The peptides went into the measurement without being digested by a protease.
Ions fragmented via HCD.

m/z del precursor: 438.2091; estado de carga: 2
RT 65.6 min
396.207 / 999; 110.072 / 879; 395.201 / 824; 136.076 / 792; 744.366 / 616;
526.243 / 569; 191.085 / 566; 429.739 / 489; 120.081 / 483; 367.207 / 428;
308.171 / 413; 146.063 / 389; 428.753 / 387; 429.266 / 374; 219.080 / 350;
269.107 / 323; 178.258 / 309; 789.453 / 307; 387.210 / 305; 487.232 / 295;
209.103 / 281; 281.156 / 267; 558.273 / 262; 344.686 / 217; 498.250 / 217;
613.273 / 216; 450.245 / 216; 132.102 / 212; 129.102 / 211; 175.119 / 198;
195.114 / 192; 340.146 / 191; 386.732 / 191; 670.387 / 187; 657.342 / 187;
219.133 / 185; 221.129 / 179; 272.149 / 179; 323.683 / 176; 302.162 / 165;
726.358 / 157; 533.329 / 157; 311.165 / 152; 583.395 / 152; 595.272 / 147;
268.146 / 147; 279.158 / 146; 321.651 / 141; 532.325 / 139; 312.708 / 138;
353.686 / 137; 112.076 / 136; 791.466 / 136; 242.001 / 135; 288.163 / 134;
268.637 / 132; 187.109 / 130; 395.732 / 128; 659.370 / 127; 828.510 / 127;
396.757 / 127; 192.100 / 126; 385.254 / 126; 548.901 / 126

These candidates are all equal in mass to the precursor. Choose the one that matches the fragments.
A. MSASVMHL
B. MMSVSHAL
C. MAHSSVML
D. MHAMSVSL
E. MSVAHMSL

E, that is, MSVAHMSL.

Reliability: 99%
Fragment matches:
* 110.072 = imm. H
* 132.102 = y1
* 191.085 = a2
* 219.080 = b2
* 219.133 = y2
* 308.171 = int. VAH
* 340.146 = int. AHM
* 395.201 = int. SVAH
* 487.232 = y4
* 498.250 = a5
* 526.243 = b5
* 558.273 = y5
* 657.342 = y6
* 726.358 = y7-18
* 744.366 = y7